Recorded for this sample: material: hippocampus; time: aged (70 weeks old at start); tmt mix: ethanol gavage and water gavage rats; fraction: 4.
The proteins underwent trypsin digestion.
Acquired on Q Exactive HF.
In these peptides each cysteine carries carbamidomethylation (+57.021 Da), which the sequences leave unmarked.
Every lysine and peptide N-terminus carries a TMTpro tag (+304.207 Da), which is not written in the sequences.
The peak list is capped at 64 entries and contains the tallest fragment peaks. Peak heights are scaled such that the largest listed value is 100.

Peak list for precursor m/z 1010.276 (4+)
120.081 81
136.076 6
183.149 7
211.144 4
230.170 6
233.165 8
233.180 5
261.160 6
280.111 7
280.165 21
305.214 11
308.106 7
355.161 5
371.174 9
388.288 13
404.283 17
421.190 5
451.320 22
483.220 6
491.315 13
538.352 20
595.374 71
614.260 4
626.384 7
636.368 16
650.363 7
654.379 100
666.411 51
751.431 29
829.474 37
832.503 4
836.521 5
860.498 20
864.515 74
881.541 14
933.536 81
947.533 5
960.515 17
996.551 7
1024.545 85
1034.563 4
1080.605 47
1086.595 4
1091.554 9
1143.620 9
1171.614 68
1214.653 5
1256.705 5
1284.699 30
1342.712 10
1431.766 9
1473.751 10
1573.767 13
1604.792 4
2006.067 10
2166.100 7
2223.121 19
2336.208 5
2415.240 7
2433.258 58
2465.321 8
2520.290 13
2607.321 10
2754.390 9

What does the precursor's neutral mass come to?
By the relation M = (m/z − 1.00728) × 4, M is 4037.075 Da.

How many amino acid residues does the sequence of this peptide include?
Number of residues: 27.

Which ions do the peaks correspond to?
{"Imm-F": 120.081, "Imm-Y": 136.076, "int. PL-CO": 183.149, "int. PL": 211.144, "int. FI-CO": 233.165, "int. FI": 261.160, "int. CF-CO": 280.111, "intact tag": 305.214, "int. CF": 308.106, "int. PEQ": 355.161, "int. PLC": 371.174, "b1": 404.283, "int. LCF": 421.190, "y1": 451.320, "int. PEQQ": 483.220, "b2": 491.315, "y2": 538.352, "y3": 595.374, "int. PEQQM": 614.260, "a3": 626.384, "b3-H2O": 636.368, "int. GCK": 650.363, "b3": 654.379, "y4": 666.411, "b4": 751.431, "y5": 829.474, "a5": 836.521, "int. PLGCK": 860.498, "b5": 864.515, "y6": 960.515, "a6": 996.551, "b6": 1024.545, "y7": 1091.554, "a7": 1143.620, "b7": 1171.614, "a8": 1256.705, "b8": 1284.699, "b9": 1431.766, "y11": 1573.767, "y12": 2006.067, "y13": 2166.100, "y14": 2223.121, "y15": 2336.208, "y16-H2O": 2415.240, "y16": 2433.258, "b16": 2465.321, "y17": 2520.290, "y18": 2607.321, "y19": 2754.390}

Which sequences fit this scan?
VSYPLCFIFSSPLGCKPEQQMMYAGSK [almost certain, 99%]

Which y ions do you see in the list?
y1, y2, y3, y4, y5, y6, y7, y11, y12, y13, y14, y15, y16, y17, y18 and y19.

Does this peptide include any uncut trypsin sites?
The peptide contains none.

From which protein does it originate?
Glia maturation factor beta (Gmfb, Q63228), residues 82 to 108.